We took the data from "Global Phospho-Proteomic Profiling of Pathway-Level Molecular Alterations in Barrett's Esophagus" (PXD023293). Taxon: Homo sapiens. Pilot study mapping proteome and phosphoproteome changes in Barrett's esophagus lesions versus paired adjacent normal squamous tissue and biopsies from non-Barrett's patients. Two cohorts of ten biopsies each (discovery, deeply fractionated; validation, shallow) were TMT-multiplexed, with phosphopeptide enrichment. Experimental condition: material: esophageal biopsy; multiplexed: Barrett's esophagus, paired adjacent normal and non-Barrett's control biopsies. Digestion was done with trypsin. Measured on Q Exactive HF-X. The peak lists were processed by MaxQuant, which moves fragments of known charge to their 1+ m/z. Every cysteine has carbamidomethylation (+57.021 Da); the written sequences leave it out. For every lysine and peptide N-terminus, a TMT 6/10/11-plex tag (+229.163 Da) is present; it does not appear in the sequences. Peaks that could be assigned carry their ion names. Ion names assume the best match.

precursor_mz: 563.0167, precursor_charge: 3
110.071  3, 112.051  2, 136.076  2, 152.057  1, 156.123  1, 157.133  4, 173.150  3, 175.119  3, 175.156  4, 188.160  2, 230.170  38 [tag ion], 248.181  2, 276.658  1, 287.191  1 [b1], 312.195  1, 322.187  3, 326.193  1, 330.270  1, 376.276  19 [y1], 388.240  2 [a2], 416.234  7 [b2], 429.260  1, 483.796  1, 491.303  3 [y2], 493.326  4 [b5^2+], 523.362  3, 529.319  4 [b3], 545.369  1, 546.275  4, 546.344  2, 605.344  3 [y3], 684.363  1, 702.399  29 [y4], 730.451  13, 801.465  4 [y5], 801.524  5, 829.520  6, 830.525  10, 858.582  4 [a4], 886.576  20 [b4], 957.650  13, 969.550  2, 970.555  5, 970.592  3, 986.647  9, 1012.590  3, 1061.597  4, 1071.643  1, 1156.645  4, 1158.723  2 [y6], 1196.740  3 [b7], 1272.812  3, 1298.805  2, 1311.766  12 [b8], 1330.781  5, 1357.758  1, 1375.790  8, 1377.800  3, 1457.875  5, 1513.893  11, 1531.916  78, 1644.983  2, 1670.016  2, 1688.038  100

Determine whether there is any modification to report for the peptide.
No, none.

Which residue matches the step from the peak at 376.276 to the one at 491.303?
Taking the difference yields 115.027, in agreement with aspartate (D), residue mass 115.027.

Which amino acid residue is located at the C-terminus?
K, lysine.

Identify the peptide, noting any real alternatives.
GELKVPNDK, 99%

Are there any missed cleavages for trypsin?
n = 1; after K4.

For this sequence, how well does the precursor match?
The calculated m/z is 563.0168, so the error is -0.1 ppm.

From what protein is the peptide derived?
Fumarate hydratase, mitochondrial (FH, P07954), residues 58 to 66.

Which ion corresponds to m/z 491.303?
m/z 491.303 represents y2, namely the last 2 residues (DK), charge 1+.